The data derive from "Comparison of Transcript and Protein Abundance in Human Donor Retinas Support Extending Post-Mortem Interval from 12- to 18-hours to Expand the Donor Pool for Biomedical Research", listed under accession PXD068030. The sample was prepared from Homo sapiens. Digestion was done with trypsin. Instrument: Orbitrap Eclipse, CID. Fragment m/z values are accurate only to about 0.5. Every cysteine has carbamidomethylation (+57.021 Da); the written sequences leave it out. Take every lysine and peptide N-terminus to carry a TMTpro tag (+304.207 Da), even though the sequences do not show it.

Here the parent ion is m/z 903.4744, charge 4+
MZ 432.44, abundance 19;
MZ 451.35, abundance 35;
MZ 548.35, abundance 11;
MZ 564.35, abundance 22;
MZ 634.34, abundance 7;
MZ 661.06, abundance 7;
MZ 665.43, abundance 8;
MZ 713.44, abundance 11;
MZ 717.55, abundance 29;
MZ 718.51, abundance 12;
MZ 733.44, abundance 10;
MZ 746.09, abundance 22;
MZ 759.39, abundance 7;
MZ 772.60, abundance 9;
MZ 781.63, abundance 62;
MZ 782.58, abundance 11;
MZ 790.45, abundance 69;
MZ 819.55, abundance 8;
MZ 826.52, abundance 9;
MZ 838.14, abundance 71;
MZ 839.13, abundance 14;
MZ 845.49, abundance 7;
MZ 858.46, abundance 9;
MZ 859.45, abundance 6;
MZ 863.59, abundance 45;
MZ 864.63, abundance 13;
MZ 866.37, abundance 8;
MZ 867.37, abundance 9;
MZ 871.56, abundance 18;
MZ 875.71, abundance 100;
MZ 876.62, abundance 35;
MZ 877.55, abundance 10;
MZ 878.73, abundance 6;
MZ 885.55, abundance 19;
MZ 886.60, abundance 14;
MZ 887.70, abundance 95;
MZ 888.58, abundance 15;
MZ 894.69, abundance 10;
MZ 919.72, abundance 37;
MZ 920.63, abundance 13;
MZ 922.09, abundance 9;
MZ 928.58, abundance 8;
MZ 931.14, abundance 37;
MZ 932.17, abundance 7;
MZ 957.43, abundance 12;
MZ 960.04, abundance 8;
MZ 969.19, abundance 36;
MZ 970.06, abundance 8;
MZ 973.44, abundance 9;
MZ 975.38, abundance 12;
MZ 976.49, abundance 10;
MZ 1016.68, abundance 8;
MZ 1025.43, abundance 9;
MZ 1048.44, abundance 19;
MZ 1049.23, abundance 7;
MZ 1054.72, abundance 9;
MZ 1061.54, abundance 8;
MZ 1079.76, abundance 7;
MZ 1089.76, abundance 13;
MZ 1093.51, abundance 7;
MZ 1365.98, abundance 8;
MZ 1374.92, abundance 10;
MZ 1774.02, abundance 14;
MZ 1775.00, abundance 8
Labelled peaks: {"887.70": "b15++", "838.14": "b14++", "781.63": "b13++", "863.59": "y5", "919.72": "y14++", "931.14": "b16++", "969.19": "y15++", "451.35": "y1", "717.55": "b11++", "564.35": "y2", "746.09": "b12++", "432.44": "y5++", "1048.44": "b7", "1774.02": "b15", "864.63": "y5 isotope", "1089.76": "y18++", "1374.92": "b24++", "922.09": "b16-H2O++", "1025.43": "y16++", "1016.68": "y16-H2O++", "960.04": "y15-H2O++", "1061.54": "y17++", "1775.00": "b15 isotope", "665.43": "y3", "819.55": "b5", "1365.98": "b24-H2O++", "845.49": "y5-H2O", "1079.76": "y7", "661.06": "b10++"}
Best candidate: QVSVTNDGSQLGALVSPECGDLSEPTTLK, 0.99
Mods: only the fixed ones; Formula: C141[13C]14H258N36[15N]4O55S; Precursor mass error: -0.2 ppm; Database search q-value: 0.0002